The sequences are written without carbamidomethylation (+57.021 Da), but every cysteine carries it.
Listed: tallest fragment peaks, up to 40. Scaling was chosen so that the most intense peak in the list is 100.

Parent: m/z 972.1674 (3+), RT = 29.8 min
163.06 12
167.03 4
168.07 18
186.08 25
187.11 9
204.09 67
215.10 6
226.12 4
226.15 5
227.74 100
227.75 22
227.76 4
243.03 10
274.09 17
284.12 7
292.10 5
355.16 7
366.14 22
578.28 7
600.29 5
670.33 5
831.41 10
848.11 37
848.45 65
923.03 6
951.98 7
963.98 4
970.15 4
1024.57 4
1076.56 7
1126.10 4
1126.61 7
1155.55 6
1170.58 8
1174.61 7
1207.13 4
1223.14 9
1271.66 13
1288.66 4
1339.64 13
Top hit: DVSAPPPVPKPPAPPQPSPQTQTPCPAR, strong
Mods: only the fixed ones; Elemental formula: C129H204N36O39S; Share of listed intensity explained: 20%; Cleavages seen: 10 of 27; Precursor neutral mass: 2913.480 Da
Peak annotations: 187.11 (a2), 215.10 (b2), 284.12 (b3-18), 355.16 (b4-18), 578.28 (y10^2+), 600.29 (y5), 670.33 (y12^2+), 831.41 (y15^2+), 963.98 (y18^2+), 1076.56 (y20^2+), 1155.55 (y10), 1174.61 (y22^2+), 1223.14 (y23^2+), 1271.66 (y24^2+), 1339.64 (y12)

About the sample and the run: The proteins underwent trypsin digestion. MS2 fragmentation method: HCD.